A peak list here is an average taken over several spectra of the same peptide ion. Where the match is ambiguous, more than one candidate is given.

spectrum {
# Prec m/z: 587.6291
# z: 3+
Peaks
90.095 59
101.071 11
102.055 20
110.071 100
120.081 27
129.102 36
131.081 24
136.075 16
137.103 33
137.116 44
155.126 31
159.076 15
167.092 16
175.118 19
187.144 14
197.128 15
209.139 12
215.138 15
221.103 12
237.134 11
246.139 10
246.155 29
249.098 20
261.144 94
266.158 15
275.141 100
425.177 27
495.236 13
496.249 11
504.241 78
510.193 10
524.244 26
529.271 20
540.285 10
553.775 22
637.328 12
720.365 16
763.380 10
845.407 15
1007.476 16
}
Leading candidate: SAEHVLTM(ox)LNEHEVK(+8)
Certainty: 90%
Modified residues: oxidation on M8 and a heavy SILAC label on K15
Monoisotopic mass: 1759.8654 Da
Share of listed intensity explained: 34%
Cleavages seen: 6 of 14
Source protein: Glutamine synthetase (glnA, P0A9C5)
Position in protein: 2-16
Peak assignments:
102.055: immonium E
110.071: immonium H
131.081: a2
137.116: y1-H2O
155.126: y1
159.076: b2
425.177: b4
496.249: a5
510.193: internal NEHE
524.244: b5
553.775: y9-H2O²⁺
637.328: b6
720.365: b7-H2O
763.380: y6

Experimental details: Material from Escherichia coli was analysed. The data were collected using HCD fragmentation.